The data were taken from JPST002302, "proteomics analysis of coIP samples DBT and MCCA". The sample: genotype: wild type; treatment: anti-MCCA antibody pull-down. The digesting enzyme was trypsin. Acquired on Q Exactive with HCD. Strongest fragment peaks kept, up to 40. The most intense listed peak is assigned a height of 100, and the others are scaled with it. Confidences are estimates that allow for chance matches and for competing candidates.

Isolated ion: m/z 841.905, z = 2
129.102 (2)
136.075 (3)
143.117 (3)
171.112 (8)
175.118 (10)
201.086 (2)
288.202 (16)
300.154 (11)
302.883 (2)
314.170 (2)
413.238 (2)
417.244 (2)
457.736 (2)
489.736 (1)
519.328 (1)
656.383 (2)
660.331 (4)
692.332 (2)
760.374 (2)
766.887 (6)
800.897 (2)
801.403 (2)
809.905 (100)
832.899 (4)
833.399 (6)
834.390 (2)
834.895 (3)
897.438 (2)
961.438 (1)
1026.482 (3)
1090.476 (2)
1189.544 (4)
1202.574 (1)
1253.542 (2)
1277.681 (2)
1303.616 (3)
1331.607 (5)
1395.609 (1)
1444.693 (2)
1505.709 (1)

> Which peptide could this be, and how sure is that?
VAELYEEEM[Oxidation]RELR
Posterior probability: 99%

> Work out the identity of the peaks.
175.118 → y1 +R
288.202 → y2 +L
417.244 → y3 +E
489.736 → y7(2+)
692.332 → y10(2+) +LYE
171.112 → b2 +VA
300.154 → b3 +E
413.238 → b4 +L
834.390 → b7 +YEE
1395.609 → b11
656.383 → y5-CH4SO
961.438 → y7-NH3
457.736 → y7-CH4SO(2+)
1090.476 → y8-NH3
1253.542 → y9-NH3
660.331 → y10-CH4SO(2+)
1331.607 → b11-CH4SO
1444.693 → b12-CH4SO
143.117 → a2
809.905 → p-CH4SO(2+)
832.899 → p-H2O(2+)
314.170 → internal AEL
136.075 → imm Y
833.399 → p-H2O(2+) iso1